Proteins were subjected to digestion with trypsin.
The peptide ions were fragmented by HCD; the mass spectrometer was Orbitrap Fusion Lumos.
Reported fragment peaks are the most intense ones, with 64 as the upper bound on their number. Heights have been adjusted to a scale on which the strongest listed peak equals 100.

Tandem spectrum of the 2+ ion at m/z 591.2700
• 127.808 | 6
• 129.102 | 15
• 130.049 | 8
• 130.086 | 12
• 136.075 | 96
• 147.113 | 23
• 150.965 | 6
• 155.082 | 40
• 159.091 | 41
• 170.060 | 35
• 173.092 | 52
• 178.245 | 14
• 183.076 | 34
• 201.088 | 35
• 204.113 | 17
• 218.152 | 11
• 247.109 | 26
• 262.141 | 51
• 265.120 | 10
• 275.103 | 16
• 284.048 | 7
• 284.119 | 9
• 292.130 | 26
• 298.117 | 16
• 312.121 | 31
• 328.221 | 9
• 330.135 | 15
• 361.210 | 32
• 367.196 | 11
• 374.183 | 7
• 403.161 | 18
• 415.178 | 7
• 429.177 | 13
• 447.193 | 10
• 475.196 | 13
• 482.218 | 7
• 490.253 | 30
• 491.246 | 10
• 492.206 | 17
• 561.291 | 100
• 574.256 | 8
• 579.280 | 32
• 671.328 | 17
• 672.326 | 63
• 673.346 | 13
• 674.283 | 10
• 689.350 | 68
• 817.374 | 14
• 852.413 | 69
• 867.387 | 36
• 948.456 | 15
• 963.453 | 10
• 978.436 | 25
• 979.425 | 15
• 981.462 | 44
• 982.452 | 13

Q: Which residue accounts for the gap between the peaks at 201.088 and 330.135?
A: Spacing 129.047 -> glutamate (E), residue mass 129.043.

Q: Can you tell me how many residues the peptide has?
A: The peptide has 10 residues.

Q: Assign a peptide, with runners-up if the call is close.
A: {"EAEYQAEVDK": "99%"}

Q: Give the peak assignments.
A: 561.291 y5, 136.075 imm. Y, 852.413 y7, 689.350 y6, 672.326 y6-NH3, 173.092 a2, 262.141 y2, 981.462 y8, 201.088 b2, 183.076 b2-H2O, 361.210 y3, 312.121 b3-H2O, 490.253 y4, 292.130 internal YQ, 147.113 y1, 129.102 y1-H2O, 330.135 b3, 130.086 y1-NH3, 963.453 y8-H2O, 674.283 b6-H2O

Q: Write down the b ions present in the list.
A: b2 and b3.